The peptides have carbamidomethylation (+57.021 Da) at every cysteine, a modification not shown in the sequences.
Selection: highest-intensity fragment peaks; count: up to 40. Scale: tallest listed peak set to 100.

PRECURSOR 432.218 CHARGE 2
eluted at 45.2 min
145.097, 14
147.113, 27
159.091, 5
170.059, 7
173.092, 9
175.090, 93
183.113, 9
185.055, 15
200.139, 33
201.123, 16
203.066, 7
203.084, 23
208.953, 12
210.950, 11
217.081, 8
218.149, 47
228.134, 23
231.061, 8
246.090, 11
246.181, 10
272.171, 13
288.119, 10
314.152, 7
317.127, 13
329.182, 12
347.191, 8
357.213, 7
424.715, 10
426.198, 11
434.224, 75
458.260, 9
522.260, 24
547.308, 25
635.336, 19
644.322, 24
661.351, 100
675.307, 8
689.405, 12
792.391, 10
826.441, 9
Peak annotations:
147.113 y1
218.149 y2
347.191 y3
434.224 y4
547.308 y5
661.351 y6
792.391 y7
203.084 b2
317.127 b3
200.139 y2-H2O
201.123 y2-NH3
329.182 y3-H2O
644.322 y6-NH3
175.090 a2
217.081 int. SE
228.134 int. NI
246.090 int. MN
288.119 int. SEA
Best hit: AMNISEAK, very high, 99%
Chemical formula: C35H62N10O13S | Calculated monoisotopic mass: 862.4219 Da | Matched intensity: 70% | Backbone bonds with an ion: 7 of 7 | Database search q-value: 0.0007 | Neutral mass: 862.421 Da | Residues whose order the peaks leave open: none

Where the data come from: Experimental condition: organism: Bdellovibrio bacteriovorus; material: cells; extract: whole cell extract; method: Q Exactive, HCD, 120 min gradient. Enzymatic digestion was performed using trypsin. Ions fragmented via HCD.